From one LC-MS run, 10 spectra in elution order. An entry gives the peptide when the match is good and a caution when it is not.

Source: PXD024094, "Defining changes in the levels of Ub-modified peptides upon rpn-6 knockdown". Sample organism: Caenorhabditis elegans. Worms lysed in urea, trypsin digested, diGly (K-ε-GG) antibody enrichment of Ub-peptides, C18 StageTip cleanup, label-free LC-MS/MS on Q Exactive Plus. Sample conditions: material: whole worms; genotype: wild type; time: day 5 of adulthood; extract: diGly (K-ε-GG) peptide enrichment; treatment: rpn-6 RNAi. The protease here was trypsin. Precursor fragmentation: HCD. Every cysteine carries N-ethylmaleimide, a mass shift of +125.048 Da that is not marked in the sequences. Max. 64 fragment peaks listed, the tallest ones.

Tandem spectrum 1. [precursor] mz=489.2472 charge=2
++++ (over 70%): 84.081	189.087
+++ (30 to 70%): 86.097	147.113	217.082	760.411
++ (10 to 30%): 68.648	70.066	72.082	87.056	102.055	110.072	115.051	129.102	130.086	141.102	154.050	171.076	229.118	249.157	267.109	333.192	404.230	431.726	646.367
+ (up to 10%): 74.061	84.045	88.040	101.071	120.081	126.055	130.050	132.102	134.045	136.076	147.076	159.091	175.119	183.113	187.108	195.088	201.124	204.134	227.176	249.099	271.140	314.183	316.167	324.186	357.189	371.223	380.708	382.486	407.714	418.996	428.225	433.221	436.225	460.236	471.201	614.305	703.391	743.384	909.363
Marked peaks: 84.081 [imm(K-17)]; 189.087 [a2]; 147.113 [y1]; 217.082 [b2]; 760.411 [y5]; 129.102 [y1-18]; 333.192 [y2]; 87.056 [imm(N)]; 404.230 [y3]; 130.086 [y1-17]; 102.055 [imm(E)]; 646.367 [y4]; 84.045 [imm(E-18)]; 428.225 [internal NK[+114.0429]A]; 159.091 [imm(W)]; 436.225 [y6-18(2+)]; 743.384 [y5-17]; 614.305 [internal NK[+114.0429]AW]; 316.167 [y2-17]; 380.708 [y5(2+)]
Shortlist:
1. SENK[+114.0429]AWK picked at isotope +1: almost certain
PTMs: a diglycine remnant of ubiquitin on K4 | Molecular formula: C42H65N13O14 | Calculated monoisotopic mass: 975.4774 Da | Backbone bonds with an ion: 5 of 6 | Organism: Caenorhabditis elegans | Observed mass: 976.480 Da (M+1 peak)

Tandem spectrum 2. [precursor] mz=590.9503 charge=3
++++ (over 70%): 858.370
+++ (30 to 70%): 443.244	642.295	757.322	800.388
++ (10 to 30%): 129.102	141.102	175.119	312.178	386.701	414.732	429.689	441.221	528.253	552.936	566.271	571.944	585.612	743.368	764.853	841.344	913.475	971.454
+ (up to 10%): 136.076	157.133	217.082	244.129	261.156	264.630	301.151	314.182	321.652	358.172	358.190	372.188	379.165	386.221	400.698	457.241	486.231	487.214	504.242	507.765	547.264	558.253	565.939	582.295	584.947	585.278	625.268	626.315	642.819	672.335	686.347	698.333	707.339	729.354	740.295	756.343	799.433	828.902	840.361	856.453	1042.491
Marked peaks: 585.612 [parent-17(3+) 13C]; 1042.491 [b9]; 487.214 [y6]; 585.278 [parent-17(3+)]; 707.339 [b12(2+)]; 729.354 [y8]; 301.151 [y4]; 698.333 [b6]; 584.947 [parent-18(3+)]; 642.819 [b11(2+)]; 314.182 [b2]; 244.129 [y3]; 358.172 [y5]
Shortlist:
1. K[+114.0429]AAPTDETNIEEGGAPG: less likely
Observed mass: 1769.829 Da

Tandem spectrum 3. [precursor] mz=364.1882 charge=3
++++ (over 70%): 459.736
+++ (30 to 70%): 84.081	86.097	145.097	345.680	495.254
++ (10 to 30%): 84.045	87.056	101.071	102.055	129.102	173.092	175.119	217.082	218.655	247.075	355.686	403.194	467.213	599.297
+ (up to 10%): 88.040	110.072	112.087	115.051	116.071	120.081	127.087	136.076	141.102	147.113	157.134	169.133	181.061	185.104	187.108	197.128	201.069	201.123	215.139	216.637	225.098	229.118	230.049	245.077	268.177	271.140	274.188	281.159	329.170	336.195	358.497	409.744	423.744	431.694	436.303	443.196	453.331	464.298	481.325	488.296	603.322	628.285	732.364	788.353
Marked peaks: 459.736 [y7(2+)]; 145.097 [a2]; 86.097 [imm(L/I)]; 495.254 [y8(2+)]; 345.680 [y5(2+)]; 403.194 [y6(2+)]; 173.092 [b2]; 175.119 [y1]; 217.082 [internal DE-28]; 84.045 [imm(E-18)]; 102.055 [imm(E)]; 245.077 [internal DE]; 216.637 [y3(2+)]; 788.353 [y6-17]; 88.040 [imm(D)]; 281.159 [y4(2+)]; 112.087 [imm(R-17)]; 229.118 [internal LD]; 201.123 [internal LD-28]
Shortlist:
1. TALDEETRR: almost certain
PTMs: none | Molecular formula: C43H75N15O18 | Calculated monoisotopic mass: 1089.5415 Da | Precursor mass error: +1.2 ppm | Backbone bonds with an ion: 7 of 8 | Organism: Caenorhabditis elegans | Observed mass: 1089.543 Da

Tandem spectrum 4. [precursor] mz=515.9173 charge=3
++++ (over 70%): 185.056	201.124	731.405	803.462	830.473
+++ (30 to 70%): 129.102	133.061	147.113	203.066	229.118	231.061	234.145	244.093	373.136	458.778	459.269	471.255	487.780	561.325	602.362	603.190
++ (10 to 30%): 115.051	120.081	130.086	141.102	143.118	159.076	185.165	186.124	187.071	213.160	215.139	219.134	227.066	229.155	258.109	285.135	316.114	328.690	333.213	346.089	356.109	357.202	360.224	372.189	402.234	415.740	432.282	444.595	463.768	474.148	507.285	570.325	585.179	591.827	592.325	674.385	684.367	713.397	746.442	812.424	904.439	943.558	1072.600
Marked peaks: 731.405 [y5]; 830.473 [y6]; 231.061 [b2]; 147.113 [y1]; 203.066 [a2]; 129.102 [y1-18]; 602.362 [y4]; 603.190 [b5]; 471.255 [internal VEK[+114.0429]]; 373.136 [internal DQE]; 415.740 [y6(2+)]; 130.086 [y1-17]; 360.224 [y3]; 943.558 [y7]; 713.397 [y5-18]; 346.089 [b3]; 1072.600 [y8]; 474.148 [b4]; 592.325 [y9-17(2+)]; 229.155 [y2-17]; 463.768 [y7-17(2+)]; 357.202 [y5-18(2+)]; 591.827 [y9-18(2+)]; 585.179 [b5-18]
Shortlist:
1. DDDQEIVEK[+114.0429]NVK: almost certain
PTMs: a diglycine remnant of ubiquitin on K9 | Molecular formula: C63H104N18O27 | Calculated monoisotopic mass: 1544.7318 Da | Precursor mass error: -1.1 ppm | Backbone bonds with an ion: 9 of 11 | Organism: Caenorhabditis elegans | Observed mass: 1544.730 Da

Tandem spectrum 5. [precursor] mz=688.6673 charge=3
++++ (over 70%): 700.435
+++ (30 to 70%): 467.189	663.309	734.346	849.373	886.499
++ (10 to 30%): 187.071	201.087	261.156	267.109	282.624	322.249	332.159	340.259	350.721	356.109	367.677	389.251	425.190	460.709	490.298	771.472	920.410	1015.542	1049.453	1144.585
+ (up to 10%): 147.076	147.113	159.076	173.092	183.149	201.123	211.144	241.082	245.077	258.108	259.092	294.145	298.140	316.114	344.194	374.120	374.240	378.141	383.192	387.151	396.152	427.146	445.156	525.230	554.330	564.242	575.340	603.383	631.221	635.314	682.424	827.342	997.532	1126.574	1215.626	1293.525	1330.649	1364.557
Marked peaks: 700.435 [y5]; 663.309 [b6]; 849.373 [b8]; 467.189 [b4]; 886.499 [y7]; 734.346 [b7]; 920.410 [b9]; 771.472 [y6]; 1015.542 [y8]; 490.298 [y3]; 425.190 [b8(2+)]; 350.721 [y5(2+)]; 282.624 [b5(2+)]; 187.071 [internal AD]; 389.251 [y2]; 1049.453 [b10]; 201.087 [internal EA]; 367.677 [b7(2+)]; 460.709 [b9(2+)]; 1144.585 [y9]; 332.159 [b6(2+)]; 267.109 [b2]; 356.109 [internal EED-18]; 383.192 [internal PVAD]; 554.330 [internal PLTK[+114.0429]]; 316.114 [internal DAE]; 603.383 [y4]; 445.156 [internal DAEE]; 396.152 [b3]; 259.092 [internal EE]; 159.076 [internal AD-28]; 682.424 [y5-18]; 1293.525 [b12]; 258.108 [internal ADA]; 997.532 [y8-18]; 374.120 [internal EED]; 564.242 [b5]; 1364.557 [b13]; 245.077 [internal ED]; 147.113 [y1]; 241.082 [internal EE-18]; 298.140 [internal EAP]; 1330.649 [y11]; 1126.574 [y9-18]; 183.149 [internal PL-28]; 387.151 [internal ADAE]; 211.144 [internal PL]; 635.314 [a6]; 173.092 [internal EA-28]; 378.141 [b3-18]; 525.230 [b10(2+)]; 344.194 [internal TK[+114.0429]]; 1215.626 [y10]
Shortlist:
1. HEEAPVADAEEDAPLTK[+114.0429]K: almost certain
PTMs: a diglycine remnant of ubiquitin on K17 | Molecular formula: C87H138N24O34 | Calculated monoisotopic mass: 2062.9807 Da | Precursor mass error: -0.3 ppm | Backbone bonds with an ion: 16 of 17 | Organism: Caenorhabditis elegans | Observed mass: 2062.980 Da

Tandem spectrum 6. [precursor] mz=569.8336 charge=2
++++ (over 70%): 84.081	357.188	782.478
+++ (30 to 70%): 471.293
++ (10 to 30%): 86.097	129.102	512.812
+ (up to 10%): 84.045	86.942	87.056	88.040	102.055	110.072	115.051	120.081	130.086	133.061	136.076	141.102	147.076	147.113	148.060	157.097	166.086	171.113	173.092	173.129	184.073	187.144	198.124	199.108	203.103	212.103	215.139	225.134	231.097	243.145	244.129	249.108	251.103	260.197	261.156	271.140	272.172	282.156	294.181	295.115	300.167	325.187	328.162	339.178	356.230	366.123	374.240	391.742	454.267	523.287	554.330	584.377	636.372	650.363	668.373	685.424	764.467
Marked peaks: 357.188 [b3]; 84.081 [imm(K-17)]; 782.478 [y7]; 471.293 [y4]; 129.102 [y1-18]; 86.097 [imm(L/I)]; 512.812 [y8(2+)]; 300.167 [internal GK[+114.0429]]; 215.139 [internal TI]; 325.187 [internal IPN]; 212.103 [internal PN]; 147.113 [y1]; 339.178 [b3-18]; 668.373 [b6]; 636.372 [internal PTIPNI]; 584.377 [y5]; 764.467 [y7-18]; 260.197 [y2]; 685.424 [y6]; 391.742 [y7(2+)]; 87.056 [a2]; 454.267 [y4-17]; 115.051 [b2]; 130.086 [y1-17]; 374.240 [y3]; 554.330 [internal K[+114.0429]PTI]; 650.363 [b6-18]; 272.172 [internal GK[+114.0429]-28]; 199.108 [internal PT]; 523.287 [internal PTIPN]; 187.144 [internal TI-28]; 171.113 [internal PT-28]; 356.230 [y3-18]
Shortlist:
1. GGK[+114.0429]PTIPNIK: almost certain
PTMs: a diglycine remnant of ubiquitin on K3 | Molecular formula: C50H87N15O15 | Calculated monoisotopic mass: 1137.6506 Da | Precursor mass error: +1.8 ppm | Backbone bonds with an ion: 8 of 9 | Organism: Caenorhabditis elegans | Observed mass: 1137.653 Da

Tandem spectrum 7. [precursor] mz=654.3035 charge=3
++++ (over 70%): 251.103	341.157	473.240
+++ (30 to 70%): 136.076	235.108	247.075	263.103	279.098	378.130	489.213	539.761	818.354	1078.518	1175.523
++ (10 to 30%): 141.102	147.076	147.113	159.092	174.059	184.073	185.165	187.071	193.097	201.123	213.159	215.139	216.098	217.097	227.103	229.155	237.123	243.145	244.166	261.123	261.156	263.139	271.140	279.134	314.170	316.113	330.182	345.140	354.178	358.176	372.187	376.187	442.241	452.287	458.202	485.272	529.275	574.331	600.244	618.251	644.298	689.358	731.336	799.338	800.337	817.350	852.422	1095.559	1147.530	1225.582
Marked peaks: 251.103 [a2]; 1078.518 [y8]; 136.076 [imm(Y)]; 279.098 [b2]; 539.761 [y8(2+)]; 345.140 [internal SQE]; 574.331 [y4]; 852.422 [y6]; 689.358 [y5]; 1225.582 [y9]; 147.113 [y1]
Shortlist:
1. DYISQEFPEYDGQK[+114.0429]K: about even
2. DYISQEFPEYDGQKK[+114.0429]: about even
Organism: Caenorhabditis elegans | Observed mass: 1959.889 Da

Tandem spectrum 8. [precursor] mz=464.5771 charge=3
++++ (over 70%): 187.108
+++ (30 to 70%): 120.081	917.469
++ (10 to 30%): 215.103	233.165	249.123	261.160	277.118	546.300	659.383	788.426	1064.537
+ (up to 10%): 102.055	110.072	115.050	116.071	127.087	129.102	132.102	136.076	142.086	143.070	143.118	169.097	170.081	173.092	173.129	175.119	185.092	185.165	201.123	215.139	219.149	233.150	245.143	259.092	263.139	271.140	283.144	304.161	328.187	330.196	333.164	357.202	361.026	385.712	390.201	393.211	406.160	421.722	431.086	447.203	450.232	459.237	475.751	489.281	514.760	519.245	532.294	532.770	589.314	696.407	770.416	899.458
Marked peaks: 187.108 [a2]; 120.081 [imm(F)]; 917.469 [y6]; 788.426 [y5]; 233.165 [internal IF-28]; 546.300 [y3]; 215.103 [b2]; 659.383 [y4]; 249.123 [internal FE-28]; 261.160 [internal IF]; 277.118 [internal FE]; 1064.537 [y7]; 304.161 [y2]; 175.119 [y1]; 406.160 [internal FEE]; 532.770 [y7(2+)]; 899.458 [y6-18]; 102.055 [imm(E)]; 450.232 [y6-18(2+)]; 519.245 [internal IFEE]; 390.201 [internal IFE]; 770.416 [y5-18]; 328.187 [b3]; 259.092 [internal EE]; 385.712 [y5-18(2+)]; 589.314 [y8(2+)]; 459.237 [y6(2+)]; 393.211 [y8(3+)]; 330.196 [y4(2+)]
Shortlist:
1. DVIFEEIK[+114.0429]ER: almost certain
PTMs: a diglycine remnant of ubiquitin on K8 | Molecular formula: C61H98N16O21 | Calculated monoisotopic mass: 1390.7092 Da | Precursor mass error: +0.2 ppm | Backbone bonds with an ion: 8 of 9 | Organism: Caenorhabditis elegans | Observed mass: 1390.709 Da

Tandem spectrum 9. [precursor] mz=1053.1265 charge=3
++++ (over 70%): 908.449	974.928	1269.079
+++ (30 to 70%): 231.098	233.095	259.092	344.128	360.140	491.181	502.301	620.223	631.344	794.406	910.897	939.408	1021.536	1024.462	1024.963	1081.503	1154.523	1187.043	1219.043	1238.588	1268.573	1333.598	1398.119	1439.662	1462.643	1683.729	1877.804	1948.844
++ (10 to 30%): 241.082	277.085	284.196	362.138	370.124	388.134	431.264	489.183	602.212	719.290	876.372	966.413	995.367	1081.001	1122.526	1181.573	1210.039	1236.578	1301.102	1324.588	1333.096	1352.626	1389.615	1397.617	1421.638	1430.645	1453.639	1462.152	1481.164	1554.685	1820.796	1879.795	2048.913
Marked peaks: none
Shortlist: not identified
Observed mass: 3156.358 Da

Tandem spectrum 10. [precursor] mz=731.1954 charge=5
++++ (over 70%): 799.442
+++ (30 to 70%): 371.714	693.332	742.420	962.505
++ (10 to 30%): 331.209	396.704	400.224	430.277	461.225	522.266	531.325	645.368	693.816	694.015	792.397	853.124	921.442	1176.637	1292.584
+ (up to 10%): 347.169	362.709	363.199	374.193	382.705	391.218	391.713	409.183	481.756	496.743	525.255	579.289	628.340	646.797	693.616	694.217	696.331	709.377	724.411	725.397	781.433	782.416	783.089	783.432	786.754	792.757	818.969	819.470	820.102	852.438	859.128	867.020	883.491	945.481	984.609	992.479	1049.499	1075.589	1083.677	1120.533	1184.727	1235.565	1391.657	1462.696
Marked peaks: 799.442 [y8]; 962.505 [y9]; 742.420 [y7]; 693.332 [b7]; 371.714 [y7(2+)]; 792.397 [b8]; 921.442 [b9]; 331.209 [y3]; 531.325 [y5]; 645.368 [y6]; 430.277 [y4]; 400.224 [y8(2+)]; 396.704 [b8(2+)]; 1176.637 [y11]; 522.266 [b5]; 1292.584 [b14]; 461.225 [b9(2+)]; 992.479 [b10]; 646.797 [b14(2+)]; 579.289 [b6]; 782.416 [y8-17]; 1075.589 [y10]; 481.756 [y9(2+)]; 362.709 [y7-18(2+)]; 1049.499 [b11]; 852.438 [b18(2+)]; 525.255 [b11(2+)]; 363.199 [y7-17(2+)]; 1235.565 [b13]; 409.183 [b4]; 859.128 [b26(3+)]; 696.331 [b15(2+)]; 725.397 [y7-17]; 1391.657 [b15]; 945.481 [y9-17]; 347.169 [b7(2+)]; 496.743 [b10(2+)]; 391.218 [y8-18(2+)]; 781.433 [y8-18]; 628.340 [y6-17]; 1120.533 [b12]; 391.713 [y8-17(2+)]; 1462.696 [b16]; 724.411 [y7-18]
Shortlist:
1. HVGDLGNVEAGADGVAKIKLTDTLVTLYGPNTVVGR picked at isotope +2: almost certain
PTMs: none | Molecular formula: C160H265N45O52 | Calculated monoisotopic mass: 3648.9475 Da | Backbone bonds with an ion: 23 of 35 | Organism: Caenorhabditis elegans | Observed mass: 3650.941 Da (M+2 peak)